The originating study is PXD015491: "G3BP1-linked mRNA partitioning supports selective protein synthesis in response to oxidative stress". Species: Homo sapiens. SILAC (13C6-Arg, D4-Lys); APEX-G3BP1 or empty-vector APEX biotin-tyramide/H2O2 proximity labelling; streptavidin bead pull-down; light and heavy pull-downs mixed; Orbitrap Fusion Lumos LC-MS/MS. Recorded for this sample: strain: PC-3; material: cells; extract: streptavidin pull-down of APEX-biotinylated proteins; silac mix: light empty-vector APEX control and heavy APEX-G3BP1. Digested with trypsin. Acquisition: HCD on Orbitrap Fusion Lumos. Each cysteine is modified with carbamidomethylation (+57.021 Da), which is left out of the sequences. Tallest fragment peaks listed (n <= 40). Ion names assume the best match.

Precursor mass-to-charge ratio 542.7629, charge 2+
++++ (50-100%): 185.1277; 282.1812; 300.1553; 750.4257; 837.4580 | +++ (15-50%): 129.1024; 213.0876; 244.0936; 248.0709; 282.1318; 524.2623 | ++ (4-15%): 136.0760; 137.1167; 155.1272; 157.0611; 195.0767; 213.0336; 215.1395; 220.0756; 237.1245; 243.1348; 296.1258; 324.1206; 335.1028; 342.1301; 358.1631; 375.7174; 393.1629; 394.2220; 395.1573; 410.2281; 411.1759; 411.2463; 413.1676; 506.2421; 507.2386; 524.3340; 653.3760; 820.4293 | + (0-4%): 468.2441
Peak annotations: [(155.13, "y1 +K(+8.01)"), (411.25, "y3 +QQ"), (524.33, "y4 +L"), (653.38, "y5 +E"), (750.43, "y6 +P"), (375.72, "y6++"), (837.46, "y7 +S"), (248.07, "b2 +SC"), (335.10, "b3 +S"), (137.12, "y1-H2O"), (394.22, "y3-NH3"), (820.43, "y7-NH3"), (410.23, "y7-H2O++"), (220.08, "a2"), (468.24, "PELQ internal")]
Top hit: SCSPELQQK(+8.01)
Est. probability: 0.99
Theoretical neutral mass: 1083.5110 Da | Matched intensity: 30% | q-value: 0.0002 | From protein: Carbonyl reductase [NADPH] 1 (CBR1, P16152)